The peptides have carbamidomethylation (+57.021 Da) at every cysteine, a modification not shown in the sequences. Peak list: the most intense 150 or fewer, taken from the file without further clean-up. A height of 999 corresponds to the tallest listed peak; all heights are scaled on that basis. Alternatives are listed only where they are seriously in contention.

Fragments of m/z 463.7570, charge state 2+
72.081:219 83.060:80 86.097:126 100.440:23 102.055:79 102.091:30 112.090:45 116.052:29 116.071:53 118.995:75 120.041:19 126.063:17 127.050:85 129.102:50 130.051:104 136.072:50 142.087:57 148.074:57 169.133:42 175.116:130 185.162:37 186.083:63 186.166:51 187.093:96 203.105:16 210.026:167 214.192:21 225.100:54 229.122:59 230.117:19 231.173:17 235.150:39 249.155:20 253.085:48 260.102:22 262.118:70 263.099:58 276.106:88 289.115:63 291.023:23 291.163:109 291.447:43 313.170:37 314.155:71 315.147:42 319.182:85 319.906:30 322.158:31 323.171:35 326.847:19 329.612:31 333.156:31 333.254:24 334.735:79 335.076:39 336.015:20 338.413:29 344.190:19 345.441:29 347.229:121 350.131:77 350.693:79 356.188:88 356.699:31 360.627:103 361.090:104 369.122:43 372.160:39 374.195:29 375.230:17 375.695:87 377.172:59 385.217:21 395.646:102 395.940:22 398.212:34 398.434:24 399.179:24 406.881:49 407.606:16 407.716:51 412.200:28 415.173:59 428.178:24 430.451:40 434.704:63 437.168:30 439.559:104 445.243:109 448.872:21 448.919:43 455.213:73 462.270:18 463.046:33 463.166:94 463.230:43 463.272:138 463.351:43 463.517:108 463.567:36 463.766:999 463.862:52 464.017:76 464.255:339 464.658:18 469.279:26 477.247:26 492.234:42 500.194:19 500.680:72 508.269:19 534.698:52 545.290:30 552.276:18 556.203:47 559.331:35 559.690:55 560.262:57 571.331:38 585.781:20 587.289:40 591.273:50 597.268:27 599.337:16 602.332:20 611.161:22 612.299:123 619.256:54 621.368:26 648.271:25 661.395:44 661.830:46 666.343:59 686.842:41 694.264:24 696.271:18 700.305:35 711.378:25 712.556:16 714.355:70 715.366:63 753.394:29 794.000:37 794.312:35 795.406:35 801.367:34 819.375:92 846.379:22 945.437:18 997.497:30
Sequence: LVDHSLSR, 70% or something else, 30%
Observed mass: 925.499 Da
Fragment matches: 72.081 immonium V, 86.097 immonium L/I, 175.116 y1, 185.162 a2, 291.163 y5-H2O^2, 375.230 y3, 398.212 y7-H2O^2, 445.243 y4-NH3, 552.276 b5, 599.337 y5, 714.355 y6, 795.406 y7-H2O

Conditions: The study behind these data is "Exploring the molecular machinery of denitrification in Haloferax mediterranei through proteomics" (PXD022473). Sample: Haloferax mediterranei ATCC 33500. Conditions of this sample: strain: R-4 (ATCC 33500); material: membrane fraction (detergent micelles); genotype: wild type; treatment: anaerobic with 50 mM nitrate (denitrifying); time: 6 days anaerobic incubation; medium: 20% salt water with 0.5% yeast extract; extract: Triton X-100 solubilised membrane proteins; method: reversed-phase peptide LC, positive ESI QTOF, Auto MS/MS. The proteins had been digested by trypsin. For these spectra the fragmentation method was CID.